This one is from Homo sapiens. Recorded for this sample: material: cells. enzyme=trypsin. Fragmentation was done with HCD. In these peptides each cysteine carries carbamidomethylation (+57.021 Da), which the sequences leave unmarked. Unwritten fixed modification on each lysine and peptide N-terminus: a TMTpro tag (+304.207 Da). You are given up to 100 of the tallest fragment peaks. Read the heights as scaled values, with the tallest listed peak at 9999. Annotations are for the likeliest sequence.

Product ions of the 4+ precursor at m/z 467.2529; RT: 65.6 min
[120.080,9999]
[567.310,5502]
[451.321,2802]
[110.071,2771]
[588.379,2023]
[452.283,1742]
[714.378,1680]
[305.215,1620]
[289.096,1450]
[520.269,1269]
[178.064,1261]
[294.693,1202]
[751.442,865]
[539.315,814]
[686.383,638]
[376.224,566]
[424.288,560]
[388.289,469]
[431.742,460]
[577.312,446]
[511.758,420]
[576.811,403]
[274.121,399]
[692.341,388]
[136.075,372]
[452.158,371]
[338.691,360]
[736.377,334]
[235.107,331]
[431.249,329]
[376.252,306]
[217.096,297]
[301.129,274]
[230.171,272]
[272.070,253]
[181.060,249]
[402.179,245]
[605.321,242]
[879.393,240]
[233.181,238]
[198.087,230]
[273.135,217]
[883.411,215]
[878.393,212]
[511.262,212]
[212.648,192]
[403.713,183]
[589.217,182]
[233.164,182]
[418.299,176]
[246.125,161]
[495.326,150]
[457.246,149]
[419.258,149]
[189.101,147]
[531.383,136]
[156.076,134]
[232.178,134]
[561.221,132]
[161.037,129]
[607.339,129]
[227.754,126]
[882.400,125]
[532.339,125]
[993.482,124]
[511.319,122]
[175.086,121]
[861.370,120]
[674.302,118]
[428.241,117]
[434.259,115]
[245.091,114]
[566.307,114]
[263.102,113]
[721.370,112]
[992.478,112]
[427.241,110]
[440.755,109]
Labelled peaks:
451.321: y1 +K
588.379: y2 +H
294.693: y2++
751.442: y3 +Y
376.224: y3++
520.269: y5++ +CQ
576.811: y6++ +L
452.283: b1 +F
567.310: b2 +D
714.378: b3 +F
431.742: y4-NH3++
511.758: y5-NH3++
424.288: a1
539.315: a2
686.383: a3
235.107: int(DF-CO)
246.125: int(LC-CO)
263.102: int(DF)
273.135: int(YH-CO)
274.121: int(LC)
289.096: int(CQ)
301.129: int(YH)
402.179: int(LCQ)
452.158: int(CQY)
589.217: int(CQYH)
110.071: immonium H
120.080: immonium F
136.075: immonium Y
305.215: tag ion
577.312: y6++ isotope
Top candidate: FDFLCQYHK, confident
Mods: only the fixed ones
Molecular formula: C75[13C]14H130N16[15N]4O21S
Intensity explained: 80%
Taxon: Homo sapiens